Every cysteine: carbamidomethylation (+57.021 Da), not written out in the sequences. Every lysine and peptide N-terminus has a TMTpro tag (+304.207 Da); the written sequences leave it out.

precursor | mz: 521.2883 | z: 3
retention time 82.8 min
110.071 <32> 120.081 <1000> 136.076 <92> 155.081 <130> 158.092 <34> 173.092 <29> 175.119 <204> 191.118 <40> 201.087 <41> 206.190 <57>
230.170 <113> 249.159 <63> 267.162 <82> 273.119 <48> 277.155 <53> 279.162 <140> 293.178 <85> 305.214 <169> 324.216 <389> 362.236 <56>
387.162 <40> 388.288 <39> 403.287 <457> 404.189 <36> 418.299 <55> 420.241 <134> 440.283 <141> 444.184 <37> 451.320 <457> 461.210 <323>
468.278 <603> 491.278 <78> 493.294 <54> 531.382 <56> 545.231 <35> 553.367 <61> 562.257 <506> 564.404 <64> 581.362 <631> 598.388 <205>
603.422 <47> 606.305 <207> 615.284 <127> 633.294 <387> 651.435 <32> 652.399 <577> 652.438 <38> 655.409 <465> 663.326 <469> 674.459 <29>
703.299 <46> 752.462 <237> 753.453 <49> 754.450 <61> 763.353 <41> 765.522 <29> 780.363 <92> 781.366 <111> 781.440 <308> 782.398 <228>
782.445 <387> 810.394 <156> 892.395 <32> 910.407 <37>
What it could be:
#1 GEDGFPGFK | 99%
Molecular formula: C60[13C]14H110N12[15N]4O20
Precursor error: -0.2 ppm
Explained intensity: 39%
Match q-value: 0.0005
Neutral mass: 1560.843 Da
Stretches of unproven order: none
Ion assignments:
| m/z | ion |
|---|---|
| 120.081 | Imm-F |
| 581.362 | y2-NH3 |
| 663.326 | b4 |
| 655.409 | y3 |
| 451.320 | y1 |
| 752.462 | y4 |
| 782.398 | a5 |
| 606.305 | b3 |
| 598.388 | y2 |
| 305.214 | intact tag |
| 810.394 | b5 |
| 491.278 | b2 |
| 362.236 | b1 |
Probably mixed in: YLAEFATGNDR [z=3] - y1 175.119, y3 404.189, y4 461.210, y5 562.257, y6 633.294, b3 652.399, y7 780.363, b4 781.440

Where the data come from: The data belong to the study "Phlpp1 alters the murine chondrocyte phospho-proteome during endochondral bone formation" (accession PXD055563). Species: Mus musculus. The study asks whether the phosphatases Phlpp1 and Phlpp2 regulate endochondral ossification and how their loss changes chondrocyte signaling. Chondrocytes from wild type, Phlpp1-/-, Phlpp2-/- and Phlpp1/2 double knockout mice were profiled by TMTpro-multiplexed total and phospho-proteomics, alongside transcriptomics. Recorded for this sample: material: chondrocytes; extract: total protein (unenriched); fraction: 04. The peptides result from digestion with trypsin. Measured on Orbitrap Fusion Lumos.